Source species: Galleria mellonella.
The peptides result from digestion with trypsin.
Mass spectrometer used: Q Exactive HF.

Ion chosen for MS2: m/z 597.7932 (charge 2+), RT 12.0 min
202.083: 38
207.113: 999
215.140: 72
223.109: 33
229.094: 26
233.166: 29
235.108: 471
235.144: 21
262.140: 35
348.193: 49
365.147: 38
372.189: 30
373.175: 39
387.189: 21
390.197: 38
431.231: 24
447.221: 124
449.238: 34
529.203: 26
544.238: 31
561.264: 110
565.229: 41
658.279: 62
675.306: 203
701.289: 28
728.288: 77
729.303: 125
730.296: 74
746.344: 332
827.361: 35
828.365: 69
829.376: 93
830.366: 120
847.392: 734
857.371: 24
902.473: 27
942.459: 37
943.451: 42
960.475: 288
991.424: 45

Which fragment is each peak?
* 262.140 = y2
* 390.197 = y3
* 447.221 = y4
* 561.264 = y5
* 675.306 = y6
* 746.344 = y7
* 847.392 = y8
* 960.475 = y9
* 235.108 = b2
* 348.193 = b3
* 449.238 = b4
* 372.189 = y3-H2O
* 373.175 = y3-NH3
* 544.238 = y5-NH3
* 658.279 = y6-NH3
* 829.376 = y8-H2O
* 830.366 = y8-NH3
* 942.459 = y9-H2O
* 943.451 = y9-NH3
* 431.231 = b4-H2O
* 207.113 = a2
* 215.140 = internal-IT
* 229.094 = internal-NN

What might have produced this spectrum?
SFITANNGQDK
Confidence in the match: very high
Likely co-fragmented peptide: NSYVYC[Carbamidomethyl]EEK (2+, m/z 596.26): b2 202.083, b3 365.147, y4 565.229, y5 728.288, y6 827.361